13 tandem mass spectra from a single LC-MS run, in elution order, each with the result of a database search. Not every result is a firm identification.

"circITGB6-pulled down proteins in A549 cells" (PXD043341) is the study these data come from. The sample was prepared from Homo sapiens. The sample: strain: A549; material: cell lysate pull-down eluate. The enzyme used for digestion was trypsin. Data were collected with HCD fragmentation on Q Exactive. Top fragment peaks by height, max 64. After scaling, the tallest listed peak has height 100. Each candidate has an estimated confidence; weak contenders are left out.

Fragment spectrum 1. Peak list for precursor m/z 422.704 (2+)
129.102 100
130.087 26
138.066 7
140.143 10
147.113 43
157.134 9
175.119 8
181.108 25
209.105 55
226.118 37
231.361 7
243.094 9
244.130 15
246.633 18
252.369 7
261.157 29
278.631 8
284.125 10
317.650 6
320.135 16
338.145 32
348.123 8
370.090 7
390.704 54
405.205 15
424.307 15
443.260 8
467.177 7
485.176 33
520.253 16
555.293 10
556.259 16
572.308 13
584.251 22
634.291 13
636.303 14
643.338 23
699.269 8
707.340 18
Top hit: HAM(+15.99)EVNK
ID confidence: 98%
Alternative assignments: none in contention
Formula: C34H57N11O12S; Calculated mass: 843.3909 Da; Intensity explained: 69%
Fragment ions: 129.10 y1-H2O, 130.09 y1-NH3, 147.11 y1, 181.11 a2, 209.11 b2, 243.09 b4^2+, 244.13 y2-NH3, 261.16 y2, 348.12 AM(+15.99)E internal, 390.70 prec-CH4SO^2+, 467.18 b4-H2O, 485.18 b4, 520.25 b5-CH4SO, 556.26 a5, 572.31 y5-CH4SO, 584.25 b5, 634.29 b6-CH4SO, 636.30 y5, 643.34 y6-CH4SO, 707.34 y6

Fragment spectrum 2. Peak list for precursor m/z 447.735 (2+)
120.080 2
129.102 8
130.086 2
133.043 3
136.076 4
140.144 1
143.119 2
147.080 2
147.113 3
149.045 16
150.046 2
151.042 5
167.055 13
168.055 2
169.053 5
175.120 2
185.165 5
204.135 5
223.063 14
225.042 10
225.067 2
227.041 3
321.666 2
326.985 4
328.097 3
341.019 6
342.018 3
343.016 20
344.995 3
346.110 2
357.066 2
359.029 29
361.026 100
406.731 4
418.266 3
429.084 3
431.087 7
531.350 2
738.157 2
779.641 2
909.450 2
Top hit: ESM(+15.99)LTLGK
ID confidence: 90%
Alternative assignments: none in contention
Formula: C37H67N9O14S; Calculated mass: 893.4528 Da; Intensity explained: 8%
Fragment ions: 129.10 y1-H2O, 130.09 y1-NH3, 147.11 y1, 204.14 y2, 346.11 b3-H2O, 418.27 y4, 531.35 y5

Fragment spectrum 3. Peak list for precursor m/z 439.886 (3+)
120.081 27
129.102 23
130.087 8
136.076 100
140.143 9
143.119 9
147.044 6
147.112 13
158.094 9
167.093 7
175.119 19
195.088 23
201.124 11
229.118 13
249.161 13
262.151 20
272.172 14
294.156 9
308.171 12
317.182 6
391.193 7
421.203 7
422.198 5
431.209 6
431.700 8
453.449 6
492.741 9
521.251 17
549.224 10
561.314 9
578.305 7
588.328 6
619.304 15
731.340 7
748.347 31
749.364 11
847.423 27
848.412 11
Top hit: YLGHVEVEESR
ID confidence: 99%
Alternative assignments: none in contention
Formula: C57H88N16O20; Calculated mass: 1316.6361 Da; Intensity explained: 57%
Fragment ions: 136.08 immonium Y, 158.09 y1-NH3, 167.09 GH-CO internal, 175.12 y1, 195.09 GH internal, 201.12 VE-CO internal, 229.12 VE internal, 249.16 a2, 262.15 y2, 294.16 GHV internal, 308.17 LGH internal, 391.19 y3, 492.74 y8^2+, 521.25 y9^2+, 619.30 y5, 748.35 y6

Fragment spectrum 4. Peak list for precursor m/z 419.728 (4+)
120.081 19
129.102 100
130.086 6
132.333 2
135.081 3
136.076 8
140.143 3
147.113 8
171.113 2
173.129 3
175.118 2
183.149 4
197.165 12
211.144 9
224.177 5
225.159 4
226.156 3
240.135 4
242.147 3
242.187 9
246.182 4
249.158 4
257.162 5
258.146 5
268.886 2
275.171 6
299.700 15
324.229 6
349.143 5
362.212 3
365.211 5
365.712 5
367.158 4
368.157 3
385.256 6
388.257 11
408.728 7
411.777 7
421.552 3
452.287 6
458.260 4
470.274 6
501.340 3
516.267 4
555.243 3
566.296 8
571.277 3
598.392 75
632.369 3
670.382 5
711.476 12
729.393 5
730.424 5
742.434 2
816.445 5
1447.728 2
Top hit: KKSQAWSDM(+15.99)PQIIK
ID confidence: 90%
Alternative assignments: IKEENFVSPKEEVK (5%)
More than one sequence is compatible with the scan.
Formula: C74H122N20O22S; Calculated mass: 1674.8763 Da; Intensity explained: 51%
Fragment ions (first sequence): 129.10 b2^2+, 130.09 y1-NH3, 147.11 y1, 242.19 y2-H2O, 299.70 y5^2+, 365.21 b6^2+, 408.73 b7^2+, 452.29 PQII internal, 501.34 y4, 598.39 y5, 816.45 b7

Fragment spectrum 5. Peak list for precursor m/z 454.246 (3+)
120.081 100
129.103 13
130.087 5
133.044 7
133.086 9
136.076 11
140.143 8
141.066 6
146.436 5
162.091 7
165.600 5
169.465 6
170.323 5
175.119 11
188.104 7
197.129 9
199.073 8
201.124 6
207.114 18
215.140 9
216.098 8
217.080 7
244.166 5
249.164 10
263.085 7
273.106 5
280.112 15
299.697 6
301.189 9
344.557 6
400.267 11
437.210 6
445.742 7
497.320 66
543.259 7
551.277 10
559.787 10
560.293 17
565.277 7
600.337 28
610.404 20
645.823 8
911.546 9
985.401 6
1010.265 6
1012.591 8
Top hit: FSNTDSVLPPKR
ID confidence: 99%
Alternative assignments: none in contention
Formula: C60H97N17O19; Calculated mass: 1359.7147 Da; Intensity explained: 45%
Fragment ions: 120.08 immonium F, 175.12 y1, 188.10 NT-CO internal, 207.11 a2, 216.10 NT internal, 249.16 y4^2+, 400.27 y3, 497.32 y4, 610.40 y5

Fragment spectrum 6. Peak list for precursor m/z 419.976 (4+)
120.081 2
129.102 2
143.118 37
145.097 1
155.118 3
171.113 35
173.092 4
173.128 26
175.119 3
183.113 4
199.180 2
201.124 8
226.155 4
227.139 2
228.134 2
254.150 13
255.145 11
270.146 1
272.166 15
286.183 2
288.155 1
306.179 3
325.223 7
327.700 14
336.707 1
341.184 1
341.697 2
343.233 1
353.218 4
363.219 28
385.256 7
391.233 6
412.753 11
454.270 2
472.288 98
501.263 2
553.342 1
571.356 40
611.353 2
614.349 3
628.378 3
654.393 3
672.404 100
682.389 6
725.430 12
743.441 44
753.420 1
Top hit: KPHC(+57.02)GTRSAAPRNPK
ID confidence: 90%
Alternative assignments: none in contention
Formula: C69H117N27O20S; Calculated mass: 1675.8689 Da; Intensity explained: 4%
Fragment ions: 226.16 b2, 227.14 y2-NH3, 228.13 y6^3+, 306.18 y5^2+, 341.70 y6^2+, 611.35 y5, 682.39 y6, 753.42 y7

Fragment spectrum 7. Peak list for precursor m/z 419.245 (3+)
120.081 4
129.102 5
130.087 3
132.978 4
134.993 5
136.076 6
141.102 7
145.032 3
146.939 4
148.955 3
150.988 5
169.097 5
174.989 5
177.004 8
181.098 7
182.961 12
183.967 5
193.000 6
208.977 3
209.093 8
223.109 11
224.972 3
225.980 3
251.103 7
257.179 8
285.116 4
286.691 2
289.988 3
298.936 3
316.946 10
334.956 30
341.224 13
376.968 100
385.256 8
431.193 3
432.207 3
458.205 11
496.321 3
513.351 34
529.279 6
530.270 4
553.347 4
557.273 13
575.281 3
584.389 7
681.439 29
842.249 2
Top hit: QPSYVPAPLRK
ID confidence: 90%
Alternative assignments: none in contention
Formula: C58H94N16O15; Calculated mass: 1254.7085 Da; Intensity explained: 33%
Fragment ions: 129.10 y1-H2O, 130.09 y1-NH3, 136.08 immonium Y, 209.09 b2-NH3, 257.18 y4^2+, 341.22 y6^2+, 458.21 b4-H2O, 496.32 y4-NH3, 513.35 y4, 557.27 b5-H2O, 575.28 b5, 584.39 y5, 681.44 y6

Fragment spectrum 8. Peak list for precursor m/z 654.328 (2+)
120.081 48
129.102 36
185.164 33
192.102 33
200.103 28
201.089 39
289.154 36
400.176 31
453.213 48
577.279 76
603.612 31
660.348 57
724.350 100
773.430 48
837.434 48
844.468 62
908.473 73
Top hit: EAAQAIFPSM(+15.99)AR
ID confidence: 90%
Alternative assignments: none in contention
Formula: C56H90N16O18S; Calculated mass: 1306.6340 Da; Intensity explained: 70%
Fragment ions: 120.08 immonium F, 200.10 AQ internal, 201.09 b2, 453.21 b5-H2O, 577.28 y5, 660.35 y6-CH4SO, 724.35 y6, 837.43 y7, 844.47 y8-CH4SO, 908.47 y8

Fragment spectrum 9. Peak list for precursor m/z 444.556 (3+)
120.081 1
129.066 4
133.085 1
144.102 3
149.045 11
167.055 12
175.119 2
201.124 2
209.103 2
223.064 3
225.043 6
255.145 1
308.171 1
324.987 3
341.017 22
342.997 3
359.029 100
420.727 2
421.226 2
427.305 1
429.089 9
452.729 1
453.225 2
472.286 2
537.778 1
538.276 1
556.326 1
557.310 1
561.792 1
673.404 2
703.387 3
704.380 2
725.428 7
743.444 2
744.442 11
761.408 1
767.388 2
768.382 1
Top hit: GAEVAHFM(+15.99)NALR
ID confidence: 90%
Alternative assignments: none in contention
Formula: C57H90N18O17S; Calculated mass: 1330.6452 Da; Intensity explained: 7%
Fragment ions: 120.08 immonium F, 129.07 b2, 175.12 y1, 420.73 y7-CH4SO^2+, 452.73 y7^2+, 537.78 y9^2+, 538.28 y9^2+ iso1, 703.39 y6-CH4SO, 767.39 y6

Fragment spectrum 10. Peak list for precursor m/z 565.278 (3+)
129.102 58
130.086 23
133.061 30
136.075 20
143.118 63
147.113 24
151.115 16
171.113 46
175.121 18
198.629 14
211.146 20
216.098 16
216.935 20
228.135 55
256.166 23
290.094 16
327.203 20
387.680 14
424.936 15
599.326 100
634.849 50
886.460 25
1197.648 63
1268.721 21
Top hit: unknown

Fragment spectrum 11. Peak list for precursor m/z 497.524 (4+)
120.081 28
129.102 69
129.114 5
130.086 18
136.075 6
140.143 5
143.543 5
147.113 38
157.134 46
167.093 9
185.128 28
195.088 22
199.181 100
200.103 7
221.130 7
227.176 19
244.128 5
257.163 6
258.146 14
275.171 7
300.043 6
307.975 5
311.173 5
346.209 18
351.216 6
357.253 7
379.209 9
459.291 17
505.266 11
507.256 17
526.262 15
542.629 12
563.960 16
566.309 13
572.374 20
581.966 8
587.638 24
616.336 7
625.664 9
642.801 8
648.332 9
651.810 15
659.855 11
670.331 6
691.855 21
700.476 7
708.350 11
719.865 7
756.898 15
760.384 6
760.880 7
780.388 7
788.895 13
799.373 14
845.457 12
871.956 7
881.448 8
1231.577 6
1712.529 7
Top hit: IIALGHSGFEM(+15.99)DKLIAQK
ID confidence: 99%
Alternative assignments: none in contention
Formula: C89H147N23O26S; Calculated mass: 1986.0608 Da; Intensity explained: 78%
Fragment ions: 120.08 immonium F, 129.10 y1-H2O, 130.09 y1-NH3, 147.11 y1, 157.13 IA-CO internal, 167.09 GH-CO internal, 185.13 IA internal, 195.09 GH internal, 199.18 a2, 200.10 AQ internal, 227.18 b2, 244.13 DK internal, 257.16 y2-H2O, 258.15 y2-NH3, 275.17 y2, 346.21 y3, 379.21 ALGH internal, 459.29 y4, 507.26 y13^3+, 526.26 y14^3+, 563.96 y15^3+, 572.37 y5, 587.64 y16^3+, 616.34 y11-CH4SO^2+, 648.33 y11^2+, 659.86 y12-CH4SO^2+, 691.86 y12^2+, 700.48 y6, 708.35 b13^2+, 756.90 y14-CH4SO^2+, 760.38 y13^2+, 760.88 y13^2+ iso1, 780.39 y14-NH3^2+, 788.90 y14^2+, 871.96 y16-H2O^2+

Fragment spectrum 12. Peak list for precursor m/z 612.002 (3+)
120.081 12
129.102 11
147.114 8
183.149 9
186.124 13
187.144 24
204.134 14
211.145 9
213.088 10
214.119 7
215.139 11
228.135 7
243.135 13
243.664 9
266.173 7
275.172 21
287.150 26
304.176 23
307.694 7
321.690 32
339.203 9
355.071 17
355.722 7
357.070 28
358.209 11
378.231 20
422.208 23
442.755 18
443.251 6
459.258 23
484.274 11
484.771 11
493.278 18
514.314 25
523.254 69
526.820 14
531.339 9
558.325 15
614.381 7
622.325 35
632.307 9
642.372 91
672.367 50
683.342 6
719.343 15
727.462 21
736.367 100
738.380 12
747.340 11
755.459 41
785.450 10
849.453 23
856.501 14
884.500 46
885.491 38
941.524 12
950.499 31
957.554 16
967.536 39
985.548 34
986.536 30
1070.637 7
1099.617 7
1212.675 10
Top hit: FRPLQLETINVTM(+15.99)AGK
ID confidence: 99%
Alternative assignments: none in contention
Formula: C81H136N22O24S; Calculated mass: 1832.9819 Da; Intensity explained: 81%
Fragment ions: 120.08 immonium F, 129.10 y1-H2O, 147.11 y1, 183.15 PL-CO internal, 186.12 y2-H2O, 187.14 TI-CO internal, 204.13 y2, 211.15 PL internal, 214.12 NV internal, 215.14 TI internal, 228.14 IN internal, 243.14 LE internal, 275.17 y3, 287.15 b2-NH3, 304.18 b2, 321.69 b5^2+, 339.20 PLQ internal, 358.21 y4-CH4SO, 378.23 b6^2+, 422.21 y4, 442.76 b7^2+, 459.26 y5-CH4SO, 484.27 b8-H2O^2+, 484.77 b8-H2O^2+ iso1, 493.28 b8^2+, 514.31 b4, 523.25 y5, 558.33 y6-CH4SO, 614.38 a5, 622.33 y6, 642.37 b5, 672.37 y7-CH4SO, 719.34 y7-NH3, 727.46 a6, 736.37 y7, 755.46 b6, 785.45 y8-CH4SO, 849.45 y8, 856.50 a7, 884.50 b7, 950.50 y9, 957.55 a8, 967.54 b8-H2O, 985.55 b8, 1212.68 b10

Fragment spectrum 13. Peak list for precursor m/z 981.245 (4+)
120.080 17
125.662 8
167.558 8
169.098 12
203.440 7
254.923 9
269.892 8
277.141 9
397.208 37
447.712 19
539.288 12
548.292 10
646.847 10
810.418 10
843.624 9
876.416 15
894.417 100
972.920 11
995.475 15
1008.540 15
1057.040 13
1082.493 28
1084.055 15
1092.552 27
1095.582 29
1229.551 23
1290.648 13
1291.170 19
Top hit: KPHTSLTTAASPVSTSAGGIM(+15.99)TAPAIDIFSTPSSSNSTSK
ID confidence: 60%
Alternative assignments: none in contention
Fragment ions: 120.08 immonium F, 169.10 AP internal, 397.21 PAID internal, 447.71 y9^2+, 539.29 b11-H2O^2+, 548.29 b11^2+, 810.42 b17-H2O^2+, 876.42 y9-H2O, 894.42 y9, 995.48 y10, 1008.54 b10, 1057.04 b22^2+, 1082.49 y11, 1084.06 b23-NH3^2+, 1092.55 b23^2+, 1095.58 b11, 1229.55 y12, 1290.65 b27^2+